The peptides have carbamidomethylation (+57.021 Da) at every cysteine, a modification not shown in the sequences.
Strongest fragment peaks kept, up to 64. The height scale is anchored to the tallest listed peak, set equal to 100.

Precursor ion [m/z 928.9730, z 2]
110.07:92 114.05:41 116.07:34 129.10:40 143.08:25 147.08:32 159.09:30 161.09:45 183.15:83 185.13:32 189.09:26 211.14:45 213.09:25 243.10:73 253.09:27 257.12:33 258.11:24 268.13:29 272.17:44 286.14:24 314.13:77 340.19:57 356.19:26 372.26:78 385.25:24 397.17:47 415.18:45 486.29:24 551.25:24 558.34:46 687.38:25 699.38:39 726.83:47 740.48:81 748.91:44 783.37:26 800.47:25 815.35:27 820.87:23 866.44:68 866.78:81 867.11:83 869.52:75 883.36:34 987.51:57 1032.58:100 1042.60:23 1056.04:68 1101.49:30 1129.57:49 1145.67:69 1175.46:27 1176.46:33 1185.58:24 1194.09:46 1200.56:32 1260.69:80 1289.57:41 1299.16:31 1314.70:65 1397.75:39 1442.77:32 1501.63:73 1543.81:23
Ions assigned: 372.26 y3+, 558.34 y4+, 687.38 y5+, 800.47 y6+, 1042.60 y8+, 1314.70 y11+, 1442.77 y12+, 1543.81 y13+, 114.05 b1+, 243.10 b2+, 314.13 b3+, 415.18 b4+, 815.35 b8+, 129.10 y1-H2O+, 397.17 b4-H2O+, 286.14 a3+, 159.09 imm(W)
Candidates:
1) (ac)-AEATQSNAELLEWPKK, 99%
PTMs: acetylation on the N-terminus | Chemical formula: C82H129N21O28 | Monoisotopic mass: 1855.9316 Da | Explained intensity: 25%
Likely co-fragmented peptide: STPIEFHSFQDVHDLYEGGIKLPR/3 at m/z 929.14, with 189.09 b2+, 272.17 y2+, 385.25 y3+, 740.48 y7+, 869.52 y8+, 1032.58 y9+, 1145.67 y10+, 1260.69 y11+, 1397.75 y12+

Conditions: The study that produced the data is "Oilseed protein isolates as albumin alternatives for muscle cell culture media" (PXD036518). Experimental condition: organism: Glycine max; material: soybean protein isolate; extract: alkaline extraction, acid precipitation, soluble at pH 7.2, ultrafiltration 3 kDa. enzyme=trypsin. MS/MS on Orbitrap Exploris 480, fragmentation by HCD.